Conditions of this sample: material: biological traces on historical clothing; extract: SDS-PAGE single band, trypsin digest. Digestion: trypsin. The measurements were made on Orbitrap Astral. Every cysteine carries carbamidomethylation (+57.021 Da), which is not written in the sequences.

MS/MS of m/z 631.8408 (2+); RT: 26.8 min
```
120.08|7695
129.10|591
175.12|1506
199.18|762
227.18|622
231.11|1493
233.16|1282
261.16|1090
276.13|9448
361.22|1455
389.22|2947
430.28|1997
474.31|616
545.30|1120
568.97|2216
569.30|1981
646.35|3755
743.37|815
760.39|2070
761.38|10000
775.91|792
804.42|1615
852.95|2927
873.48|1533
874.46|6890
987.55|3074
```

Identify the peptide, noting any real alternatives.
GAFLIDTN[+0.9840]GVVR
Confidence in the match: 0.99

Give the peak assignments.
175.12 y1 +R; 430.28 y4 +GVV; 545.30 y5 +N[+0.9840]; 646.35 y6 +T; 761.38 y7 +D; 874.46 y8 +I; 987.55 y9 +L; 276.13 b3 +GAF; 389.22 b4 +L; 743.37 y7-H2O; 361.22 a4; 199.18 internal LI-CO; 227.18 internal LI; 233.16 internal FL-CO; 261.16 internal FL; 120.08 imm F

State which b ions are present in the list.
b3 and b4.